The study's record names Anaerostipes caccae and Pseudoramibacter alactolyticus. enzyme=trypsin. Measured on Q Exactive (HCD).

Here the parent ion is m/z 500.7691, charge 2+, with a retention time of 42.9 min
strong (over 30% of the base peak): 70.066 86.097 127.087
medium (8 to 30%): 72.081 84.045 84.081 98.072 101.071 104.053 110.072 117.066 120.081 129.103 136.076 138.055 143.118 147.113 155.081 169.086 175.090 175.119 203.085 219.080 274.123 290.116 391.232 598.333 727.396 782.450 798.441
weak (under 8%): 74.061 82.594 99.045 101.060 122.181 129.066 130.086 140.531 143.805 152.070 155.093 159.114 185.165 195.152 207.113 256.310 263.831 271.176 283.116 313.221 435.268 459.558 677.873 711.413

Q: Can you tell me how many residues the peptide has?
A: 8 amino acid residues.

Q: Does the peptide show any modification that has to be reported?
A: Yes, this peptide carries oxidation on M2.

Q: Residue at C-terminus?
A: It is arginine (R).

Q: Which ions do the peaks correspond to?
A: 175.119 is y1, 435.268 is y3, 598.333 is y4, 711.413 is y5, 782.450 is y6, 219.080 is b2, 290.116 is b3, 271.176 is y2-NH3, 155.081 is b2-CH4SO, 86.097 is immonium L/I, 104.053 is immonium M, 120.081 is immonium F, 136.076 is immonium Y

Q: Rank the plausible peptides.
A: {"AM[Oxidation]ALYFIR": "99%"}

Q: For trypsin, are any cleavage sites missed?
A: No, none.

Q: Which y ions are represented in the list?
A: y1, y3, y4, y5 and y6.

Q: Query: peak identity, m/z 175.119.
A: The ion y1 gives the peak at m/z 175.119; it corresponds to the last residue (R), charge 1+.

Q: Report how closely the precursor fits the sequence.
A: Theoretical m/z 500.7679; mass error +2.5 ppm.